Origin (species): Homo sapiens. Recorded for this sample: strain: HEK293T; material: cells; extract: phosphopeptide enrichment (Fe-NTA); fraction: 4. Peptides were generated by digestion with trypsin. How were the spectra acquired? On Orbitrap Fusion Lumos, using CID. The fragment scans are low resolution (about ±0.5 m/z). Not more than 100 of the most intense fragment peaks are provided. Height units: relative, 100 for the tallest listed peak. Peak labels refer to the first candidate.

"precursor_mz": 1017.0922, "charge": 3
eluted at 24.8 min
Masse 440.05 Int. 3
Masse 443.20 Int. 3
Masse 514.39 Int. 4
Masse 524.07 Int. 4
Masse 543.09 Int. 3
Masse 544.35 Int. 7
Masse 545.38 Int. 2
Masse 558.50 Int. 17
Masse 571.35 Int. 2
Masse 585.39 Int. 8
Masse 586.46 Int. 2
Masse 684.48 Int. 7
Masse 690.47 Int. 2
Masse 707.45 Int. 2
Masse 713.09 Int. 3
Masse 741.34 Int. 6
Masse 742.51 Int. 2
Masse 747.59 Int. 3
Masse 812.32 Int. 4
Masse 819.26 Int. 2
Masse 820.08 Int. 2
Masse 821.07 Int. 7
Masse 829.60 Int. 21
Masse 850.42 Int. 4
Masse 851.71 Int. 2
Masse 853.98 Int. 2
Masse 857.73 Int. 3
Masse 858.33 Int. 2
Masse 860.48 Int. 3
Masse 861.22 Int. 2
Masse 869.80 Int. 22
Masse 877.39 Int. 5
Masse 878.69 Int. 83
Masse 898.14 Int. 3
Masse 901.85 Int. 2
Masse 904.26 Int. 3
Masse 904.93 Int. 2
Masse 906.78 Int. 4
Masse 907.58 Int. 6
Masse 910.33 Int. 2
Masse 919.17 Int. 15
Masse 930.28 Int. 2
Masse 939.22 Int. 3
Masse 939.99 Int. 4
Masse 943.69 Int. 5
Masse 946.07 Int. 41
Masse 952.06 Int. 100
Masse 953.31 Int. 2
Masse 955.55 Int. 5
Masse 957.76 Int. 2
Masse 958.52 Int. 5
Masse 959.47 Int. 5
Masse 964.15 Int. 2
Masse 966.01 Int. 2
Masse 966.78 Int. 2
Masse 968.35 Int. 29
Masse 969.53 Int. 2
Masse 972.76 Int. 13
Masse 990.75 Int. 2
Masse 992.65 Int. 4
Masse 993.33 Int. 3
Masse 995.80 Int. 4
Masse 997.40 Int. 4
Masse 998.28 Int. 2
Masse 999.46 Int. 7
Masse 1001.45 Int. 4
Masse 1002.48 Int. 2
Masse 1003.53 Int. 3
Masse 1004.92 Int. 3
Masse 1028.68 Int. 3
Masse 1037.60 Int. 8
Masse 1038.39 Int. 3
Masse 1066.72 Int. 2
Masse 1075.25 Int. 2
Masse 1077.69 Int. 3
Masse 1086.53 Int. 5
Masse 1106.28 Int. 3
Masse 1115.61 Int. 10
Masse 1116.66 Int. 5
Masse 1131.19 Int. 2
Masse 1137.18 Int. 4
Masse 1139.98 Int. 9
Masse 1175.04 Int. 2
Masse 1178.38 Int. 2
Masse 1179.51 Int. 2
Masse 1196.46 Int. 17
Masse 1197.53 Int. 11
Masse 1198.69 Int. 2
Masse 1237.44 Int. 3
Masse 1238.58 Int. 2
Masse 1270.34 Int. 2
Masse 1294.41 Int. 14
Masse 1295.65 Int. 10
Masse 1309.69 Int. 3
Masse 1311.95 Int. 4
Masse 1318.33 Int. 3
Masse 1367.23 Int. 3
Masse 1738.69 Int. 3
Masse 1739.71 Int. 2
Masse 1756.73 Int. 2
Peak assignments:
443.20 → b(3)
514.39 → b(4)
558.50 → b(11)-H3PO4(2+)
571.35 → b(5)
741.34 → b(7)
742.51 → b(7) iso1
819.26 → y(7)
829.60 → b(17)-H3PO4(2+)
878.69 → b(17)(2+)
919.17 → y(18)(2+)
968.35 → y(8)-H2O
969.53 → y(8)-H2O iso1
1037.60 → y(21)-H3PO4(2+) or y(20)(2+)
1086.53 → y(21)(2+)
1115.61 → b(11)-H3PO4
1116.66 → b(11)-H3PO4 iso1
1237.44 → y(11)
1238.58 → y(11) iso1
1294.41 → y(12)
1309.69 → b(25)(2+)
1318.33 → b(26)-H3PO4(2+)
1738.69 → y(18)-H3PO4
ID: [TMT6plex]-AAAAGLGHPAS[Phospho]PGGSEDGPPGS[Phospho]EEEDAAR
Confidence: fairly high
Also possible: -
Modified residues: a TMT 6/10/11-plex tag on the N-terminus, phosphorylation on S11 and phosphorylation on S22
Molecular formula: C116[13C]4H188N35[15N]O53P2
Theoretical neutral mass: 3048.2702 Da
Precursor mass error: -5.1 ppm
Intensity explained: 35%
Bonds covered: 10 of 28
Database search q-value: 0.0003
Residues the ladder does not order: A1-A3, L6-G7, P9-S11, P12-D17, P19-S22, D26-R29